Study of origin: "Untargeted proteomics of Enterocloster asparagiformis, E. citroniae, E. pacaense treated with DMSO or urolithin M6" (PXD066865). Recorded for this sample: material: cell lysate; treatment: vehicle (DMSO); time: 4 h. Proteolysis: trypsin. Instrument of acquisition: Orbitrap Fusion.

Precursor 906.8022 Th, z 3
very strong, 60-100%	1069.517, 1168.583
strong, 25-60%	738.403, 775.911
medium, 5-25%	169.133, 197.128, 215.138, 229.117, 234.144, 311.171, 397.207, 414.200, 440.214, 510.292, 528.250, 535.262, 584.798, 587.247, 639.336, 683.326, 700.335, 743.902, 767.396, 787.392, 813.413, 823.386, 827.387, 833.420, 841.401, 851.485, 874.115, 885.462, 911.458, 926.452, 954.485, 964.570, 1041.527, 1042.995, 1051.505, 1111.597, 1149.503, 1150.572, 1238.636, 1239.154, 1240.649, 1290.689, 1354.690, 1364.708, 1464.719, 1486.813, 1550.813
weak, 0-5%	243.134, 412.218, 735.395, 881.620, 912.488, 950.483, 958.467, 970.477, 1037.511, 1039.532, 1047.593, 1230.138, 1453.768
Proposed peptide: ELPTRDEIDVPVNEM[Oxidation]LIVELYSK
Match probability: 0.99
Modifications: oxidation on M15
Error: +0.5 ppm
Backbone bonds with an ion: 16 of 22
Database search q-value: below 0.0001
Identified fragments:
int(VP-CO) 169.133
int(VP) 197.128
a2 215.138
int(ID) 229.117
y2 234.144
b2 243.134
int(PVN) 311.171
y3 397.207
int(PVNE) 440.214
y4 510.292
b9 2+ 535.262
b10 2+ 584.798
int(PVNEM[Oxidation]) 587.247
y5 639.336
int(PVNEM[Oxidation]L) 700.335
y6 738.403
y13-NH3 2+ 767.396
y13 2+ 775.911
a7 813.413
b7-H2O 823.386
b7 841.401
y7 851.485
b8 954.485
y8 964.570
a9 1041.527
b9-H2O 1051.505
b9 1069.517
y9 1111.597
b10-H2O 1150.572
b10 1168.583
y21 2+ 1238.636
y10 1240.649
y11-CH4SO 1290.689
y11 1354.690
b12 1364.708
y12 1453.768
y13-CH4SO 1486.813
y13 1550.813